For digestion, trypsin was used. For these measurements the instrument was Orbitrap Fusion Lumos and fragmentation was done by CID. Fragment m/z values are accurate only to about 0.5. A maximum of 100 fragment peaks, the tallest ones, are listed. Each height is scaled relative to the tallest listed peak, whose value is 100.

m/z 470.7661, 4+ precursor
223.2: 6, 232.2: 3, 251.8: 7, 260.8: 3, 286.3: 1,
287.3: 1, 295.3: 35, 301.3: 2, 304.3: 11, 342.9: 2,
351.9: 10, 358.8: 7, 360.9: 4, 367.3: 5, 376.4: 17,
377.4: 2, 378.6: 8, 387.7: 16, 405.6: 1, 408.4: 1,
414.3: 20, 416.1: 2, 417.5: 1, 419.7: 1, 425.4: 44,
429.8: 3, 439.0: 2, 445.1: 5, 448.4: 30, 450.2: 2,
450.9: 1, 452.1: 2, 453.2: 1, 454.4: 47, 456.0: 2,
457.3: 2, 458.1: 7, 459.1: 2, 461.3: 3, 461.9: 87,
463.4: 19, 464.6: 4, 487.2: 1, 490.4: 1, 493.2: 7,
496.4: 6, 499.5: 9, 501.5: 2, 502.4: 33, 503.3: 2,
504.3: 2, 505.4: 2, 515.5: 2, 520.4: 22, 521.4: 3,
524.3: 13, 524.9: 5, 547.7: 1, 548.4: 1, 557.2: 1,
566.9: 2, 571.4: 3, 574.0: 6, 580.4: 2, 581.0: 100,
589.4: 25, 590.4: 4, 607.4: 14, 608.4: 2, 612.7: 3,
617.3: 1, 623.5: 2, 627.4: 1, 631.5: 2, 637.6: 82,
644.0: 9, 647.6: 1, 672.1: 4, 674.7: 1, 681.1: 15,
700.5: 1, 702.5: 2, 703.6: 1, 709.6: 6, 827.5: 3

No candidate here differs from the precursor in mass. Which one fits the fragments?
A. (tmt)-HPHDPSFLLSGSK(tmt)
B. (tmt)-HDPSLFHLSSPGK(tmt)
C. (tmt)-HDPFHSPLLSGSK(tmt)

Answer: A ((tmt)-HPHDPSFLLSGSK(tmt)). Matches (b and y ions) = 24 for A, 9 for B and 20 for C.

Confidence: 99%
Peak annotations: 581.0 b8²⁺, 637.6 b9²⁺, 454.4 b10³⁺, 425.4 b9³⁺, 502.4 b12³⁺ or y3-H2O, 589.4 y4-H2O, 520.4 y3, 463.4 y2, 376.4 y1, 387.7 b8³⁺, 681.1 b10²⁺, 607.4 y4, 524.3 b7²⁺, 304.3 y4²⁺, 367.3 b1, 521.4 y3 13C, 702.5 y5-H2O, 377.4 y1 13C, 608.4 y4 13C, 703.6 y5-H2O 13C